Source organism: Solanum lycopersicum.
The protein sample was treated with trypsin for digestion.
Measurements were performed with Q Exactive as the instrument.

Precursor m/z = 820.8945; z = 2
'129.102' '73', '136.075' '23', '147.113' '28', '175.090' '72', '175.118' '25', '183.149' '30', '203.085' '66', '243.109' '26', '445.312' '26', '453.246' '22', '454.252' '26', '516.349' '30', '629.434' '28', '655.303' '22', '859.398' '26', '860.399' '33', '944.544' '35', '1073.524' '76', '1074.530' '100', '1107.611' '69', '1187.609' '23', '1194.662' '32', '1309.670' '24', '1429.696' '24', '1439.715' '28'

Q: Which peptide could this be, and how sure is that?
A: MAEDSYEDAIAGLKK (99%)

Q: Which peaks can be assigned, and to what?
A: y1 +K = 147.113 | y4 +GLK = 445.312 | y5 +A = 516.349 | y6 +I = 629.434 | y9 +EDA = 944.544 | y10 +Y = 1107.611 | y12 +DS = 1309.670 | b2 +MA = 203.085 | y1-H2O = 129.102 | a2 = 175.090 | Imm-Y = 136.075

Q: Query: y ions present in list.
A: y1, y4, y5, y6, y9, y10 and y12.